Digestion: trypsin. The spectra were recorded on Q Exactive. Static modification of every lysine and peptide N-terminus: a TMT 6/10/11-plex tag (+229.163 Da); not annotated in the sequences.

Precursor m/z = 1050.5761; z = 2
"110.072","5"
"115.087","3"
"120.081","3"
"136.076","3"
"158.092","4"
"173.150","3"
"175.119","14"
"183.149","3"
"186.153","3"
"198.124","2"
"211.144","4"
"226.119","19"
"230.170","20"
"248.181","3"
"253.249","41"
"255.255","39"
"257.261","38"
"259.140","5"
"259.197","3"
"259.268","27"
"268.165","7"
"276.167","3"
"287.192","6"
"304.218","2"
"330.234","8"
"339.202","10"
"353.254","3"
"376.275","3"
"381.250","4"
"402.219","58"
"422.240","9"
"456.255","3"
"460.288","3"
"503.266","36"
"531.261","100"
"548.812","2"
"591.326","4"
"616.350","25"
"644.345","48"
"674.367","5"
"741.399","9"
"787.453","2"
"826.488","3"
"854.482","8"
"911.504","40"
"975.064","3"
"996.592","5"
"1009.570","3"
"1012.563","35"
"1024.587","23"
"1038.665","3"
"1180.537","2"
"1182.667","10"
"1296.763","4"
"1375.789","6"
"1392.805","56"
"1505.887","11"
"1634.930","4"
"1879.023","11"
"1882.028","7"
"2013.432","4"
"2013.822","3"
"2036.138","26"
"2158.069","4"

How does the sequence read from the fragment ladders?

The precursor sits at m/z 1050.5761 with charge 2+, so the neutral mass is 2099.138 Da.

With water plus a proton (19.018) as the starting point, the y ladder from the C-terminus reads:
y1 175.119: +156.101 = R
y2 276.167: +101.048 = T
y4 460.288: +184.121 = a gap, perhaps A + L/I
y5 591.326: +131.038 = M
MH+ exceeds the last y ion by 1508.82, corresponding to an open gap

Reading from the N-terminal end, the b series starts at a proton (1.007):
b1 287.192: +286.185 = G with the terminal +229.16
b2 402.219: +115.027 = D
b3 531.261: +129.042 = E
b4 644.345: +113.084 = L/I
b5 741.399: +97.054 = P
b6 854.482: +113.083 = L/I
b7 911.504: +57.022 = G
b8 1024.587: +113.083 = L/I

From b 1024.587, y 591.326 and the neutral mass: 485.24 = an open gap

Combined: GDELPLGL<485.24>M<184.121>TR. These steps give only the mass of each gap. L is written for L/I.

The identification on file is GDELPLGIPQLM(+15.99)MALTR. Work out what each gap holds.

PQLM(+15.99) accounts for the 485.24 gap (calc. 485.231).
AL accounts for the 184.121 gap (calc. 184.121).
Peptide mass: 2099.132 Da (calculated).

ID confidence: 95%
Alternatives: GDELPLGIPQLMM(+15.99)ALTR - 5%
Peaks accounted for (best match):
531.26	b3
402.22	b2
1392.81	y13-CH4SO
644.35	b4
911.50	b7
503.27	a3
1012.56	y9-CH4SO
616.35	a4
1024.59	b8
230.17	cleaved tag
226.12	internal PQ
175.12	y1
1505.89	y14-CH4SO
1182.67	y11-CH4SO
339.20	internal IPQ
741.40	b5
854.48	b6
268.17	internal PLG
287.19	b1
996.59	a8
259.14	y2-NH3
674.37	y6-CH4SO
591.33	y5
1634.93	y15-CH4SO
381.25	internal LPLG
158.09	y1-NH3
211.14	internal LP
276.17	y2
826.49	a6
183.15	internal LP-CO
259.20	a1
460.29	y4
787.45	y7-CH4SO
198.12	internal PQ-CO